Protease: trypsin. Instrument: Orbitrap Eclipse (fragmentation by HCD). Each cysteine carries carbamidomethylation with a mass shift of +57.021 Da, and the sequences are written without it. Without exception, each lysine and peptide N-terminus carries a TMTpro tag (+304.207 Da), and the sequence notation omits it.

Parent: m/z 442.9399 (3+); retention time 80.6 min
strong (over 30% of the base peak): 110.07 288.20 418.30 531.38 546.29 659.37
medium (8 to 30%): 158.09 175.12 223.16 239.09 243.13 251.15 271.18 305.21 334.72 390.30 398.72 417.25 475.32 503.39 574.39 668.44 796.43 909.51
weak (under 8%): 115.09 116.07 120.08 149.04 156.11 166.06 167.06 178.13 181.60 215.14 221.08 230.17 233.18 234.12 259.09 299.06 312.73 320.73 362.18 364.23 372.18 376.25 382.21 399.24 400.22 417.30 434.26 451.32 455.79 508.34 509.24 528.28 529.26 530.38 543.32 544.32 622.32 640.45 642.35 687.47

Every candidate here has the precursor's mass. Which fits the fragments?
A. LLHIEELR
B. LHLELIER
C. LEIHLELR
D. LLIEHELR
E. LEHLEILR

A. The matched b and y ions number 13 for A, 8 for B, 6 for C, 9 for D and 4 for E.

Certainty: 0.99
Marked peaks:
immonium H 110.07
y1-NH3 158.09
y1 175.12
internal-IE-CO 215.14
internal-LH-CO 223.16
internal-IE 243.13
internal-LH 251.15
internal-EE 259.09
y2-NH3 271.18
y2 288.20
whole tag 305.21
b3^2 334.72
internal-LHI 364.23
internal-IEE 372.18
a1 390.30
y6^2 398.72
y3-H2O 399.24
y3-NH3 400.22
y3 417.25
b1 418.30
b5^2 455.79
a2 503.39
internal-HIEE 509.24
y4-H2O 528.28
y4-NH3 529.26
b2 531.38
y4 546.29
a3 640.45
y5-NH3 642.35
y5 659.37
b3 668.44
y6 796.43
y7 909.51